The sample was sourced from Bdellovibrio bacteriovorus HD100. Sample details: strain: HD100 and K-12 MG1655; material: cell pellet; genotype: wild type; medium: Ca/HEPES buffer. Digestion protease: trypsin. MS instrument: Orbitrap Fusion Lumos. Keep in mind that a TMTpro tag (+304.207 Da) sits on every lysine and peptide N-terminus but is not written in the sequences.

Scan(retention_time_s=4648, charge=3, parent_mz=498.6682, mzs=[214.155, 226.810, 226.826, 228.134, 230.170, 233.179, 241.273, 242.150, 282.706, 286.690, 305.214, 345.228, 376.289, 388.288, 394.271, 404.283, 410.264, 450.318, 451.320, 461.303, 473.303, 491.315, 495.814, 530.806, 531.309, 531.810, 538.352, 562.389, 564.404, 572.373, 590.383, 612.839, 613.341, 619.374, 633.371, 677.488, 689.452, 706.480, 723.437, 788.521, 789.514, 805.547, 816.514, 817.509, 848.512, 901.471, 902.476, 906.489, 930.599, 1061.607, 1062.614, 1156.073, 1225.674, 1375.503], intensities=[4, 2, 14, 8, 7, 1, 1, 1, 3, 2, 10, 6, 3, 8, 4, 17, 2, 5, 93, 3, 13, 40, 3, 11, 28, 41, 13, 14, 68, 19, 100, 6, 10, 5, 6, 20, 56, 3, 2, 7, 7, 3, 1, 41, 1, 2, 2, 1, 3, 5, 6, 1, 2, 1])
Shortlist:
1. VSVVQIIK, probability 99%
Modified residues: only the fixed ones; Cleavages seen: 7 of 7; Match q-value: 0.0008; Organism: Bdellovibrio bacteriovorus
Ions assigned: 214.155 = internal QI-CO | 228.134 = internal VQ | 242.150 = internal QI | 282.706 = y2++ | 305.214 = cleaved tag | 376.289 = a1 | 404.283 = b1 | 451.320 = y1 | 473.303 = b2-H2O | 491.315 = b2 | 562.389 = a3 | 564.404 = y2 | 572.373 = b3-H2O | 590.383 = b3 | 677.488 = y3 | 689.452 = b4 | 788.521 = y4-NH3 | 789.514 = a5 | 805.547 = y4 | 817.509 = b5 | 930.599 = b6